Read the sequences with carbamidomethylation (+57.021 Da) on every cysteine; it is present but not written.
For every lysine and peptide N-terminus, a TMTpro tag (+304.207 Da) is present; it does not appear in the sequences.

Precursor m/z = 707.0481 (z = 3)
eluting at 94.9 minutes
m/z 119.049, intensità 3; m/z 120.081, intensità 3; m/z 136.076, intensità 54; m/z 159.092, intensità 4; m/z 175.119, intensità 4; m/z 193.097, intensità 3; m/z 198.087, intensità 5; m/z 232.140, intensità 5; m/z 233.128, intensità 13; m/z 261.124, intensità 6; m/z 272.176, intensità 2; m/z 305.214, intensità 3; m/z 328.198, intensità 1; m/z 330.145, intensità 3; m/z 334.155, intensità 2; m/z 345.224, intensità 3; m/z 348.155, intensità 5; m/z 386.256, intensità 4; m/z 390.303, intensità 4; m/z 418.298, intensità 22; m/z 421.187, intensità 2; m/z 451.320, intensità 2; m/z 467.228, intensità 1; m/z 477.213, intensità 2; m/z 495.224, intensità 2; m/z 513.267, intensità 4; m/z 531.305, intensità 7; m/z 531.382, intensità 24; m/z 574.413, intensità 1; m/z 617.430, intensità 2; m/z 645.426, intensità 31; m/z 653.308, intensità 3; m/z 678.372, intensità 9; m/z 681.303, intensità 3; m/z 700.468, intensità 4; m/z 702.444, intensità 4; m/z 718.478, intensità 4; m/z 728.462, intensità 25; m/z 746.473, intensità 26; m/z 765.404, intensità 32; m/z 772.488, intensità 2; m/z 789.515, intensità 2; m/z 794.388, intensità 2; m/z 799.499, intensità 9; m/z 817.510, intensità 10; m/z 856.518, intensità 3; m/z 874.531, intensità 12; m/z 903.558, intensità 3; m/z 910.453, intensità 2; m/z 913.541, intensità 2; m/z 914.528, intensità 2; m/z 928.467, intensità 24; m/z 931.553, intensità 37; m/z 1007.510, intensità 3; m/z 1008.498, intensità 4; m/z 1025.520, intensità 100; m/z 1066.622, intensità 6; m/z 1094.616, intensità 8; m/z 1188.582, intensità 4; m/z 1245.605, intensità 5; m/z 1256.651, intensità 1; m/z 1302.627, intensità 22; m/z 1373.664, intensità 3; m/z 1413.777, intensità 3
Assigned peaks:
  175.119 y1+ +R
  232.140 y2+ +G
  345.224 y3+ +I
  531.305 y4+ +W
  678.372 y5+ +F
  765.404 y6+ +S
  928.467 y7+ +Y
  1025.520 y8+ +P
  513.267 y8++
  1188.582 y9+ +Y
  1245.605 y10+ +G
  1302.627 y11+ +G
  1373.664 y12+ +A
  418.298 b1+ +L
  531.382 b2+ +L
  645.426 b3+ +N
  746.473 b4+ +T
  817.510 b5+ +A
  874.531 b6+ +G
  931.553 b7+ +G
  1094.616 b8+ +Y
  328.198 y3-NH3+
  910.453 y7-H2O+
  1007.510 y8-H2O+
  1008.498 y8-NH3+
  728.462 b4-H2O+
  799.499 b5-H2O+
  856.518 b6-H2O+
  913.541 b7-H2O+
  914.528 b7-NH3+
  390.303 a1+
  617.430 a3+
  718.478 a4+
  789.515 a5+
  903.558 a7+
  1066.622 a8+
  233.128 internal YP-CO
  261.124 internal YP
  330.145 internal PYS-H2O
  334.155 internal FW
  348.155 internal PYS
  421.187 internal SFW
  495.224 internal PYSF
  681.303 internal PYSFW
  794.388 internal PYSFWI
  120.081 imm F
  136.076 imm Y
  159.092 imm W
  305.214 intact tag
Likeliest peptide: LLNTAGGYPYSFWIGR (near certain, 99%)
Chemical formula: C95[13C]7H148N22[15N]2O25; Monoisotopic mass: 2118.1223 Da; Mass error: +0.1 ppm; Intensity explained: 94%; Cleavages seen: 15 of 15; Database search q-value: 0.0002; Source protein: Contactin-associated protein 1 (Cntnap1, P97846); Protein positions: 683-698

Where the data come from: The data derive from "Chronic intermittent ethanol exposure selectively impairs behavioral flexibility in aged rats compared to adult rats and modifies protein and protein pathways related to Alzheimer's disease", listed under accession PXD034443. Source organism: Rattus norvegicus. Experimental condition: material: hippocampus; time: aged (70 weeks old at start); tmt mix: ethanol gavage and water gavage rats; fraction: 1. Protein digestion was performed with trypsin. Instrument of acquisition: Q Exactive HF.